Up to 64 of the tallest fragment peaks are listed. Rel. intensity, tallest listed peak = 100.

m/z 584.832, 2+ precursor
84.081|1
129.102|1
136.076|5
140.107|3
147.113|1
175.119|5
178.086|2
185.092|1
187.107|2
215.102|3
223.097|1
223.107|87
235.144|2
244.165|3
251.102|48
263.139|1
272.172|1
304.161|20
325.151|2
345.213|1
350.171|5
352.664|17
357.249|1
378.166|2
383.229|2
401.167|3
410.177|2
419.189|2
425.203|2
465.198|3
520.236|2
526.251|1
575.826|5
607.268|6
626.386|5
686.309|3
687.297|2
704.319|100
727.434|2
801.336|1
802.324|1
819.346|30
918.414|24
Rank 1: QEK[Propionyl]TPK[Propionyl]TPK
Chance of being right: 0.40
Peak annotations: 84.08 = imm. K-NH3, 129.10 = y1-H2O, 147.11 = y1, 244.17 = y2, 263.14 = b4-H2O 2+, 345.21 = y3, 425.20 = b3-NH3, 526.25 = b4-NH3, 575.83 = precursor-H2O 2+, 626.39 = y5, 727.43 = y6

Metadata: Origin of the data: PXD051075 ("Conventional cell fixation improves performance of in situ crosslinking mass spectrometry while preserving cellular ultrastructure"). Species in the dataset: Escherichia coli and Homo sapiens. Sample conditions: strain: A549; material: cells; treatment: 4% formaldehyde fixation; dose: 1 mM labeling reagent; time: 30 min labeling; medium: Ham's F-12K with 10% FBS. The digesting enzyme was trypsin. Peptides were fragmented with HCD and the spectra were recorded on Orbitrap Eclipse.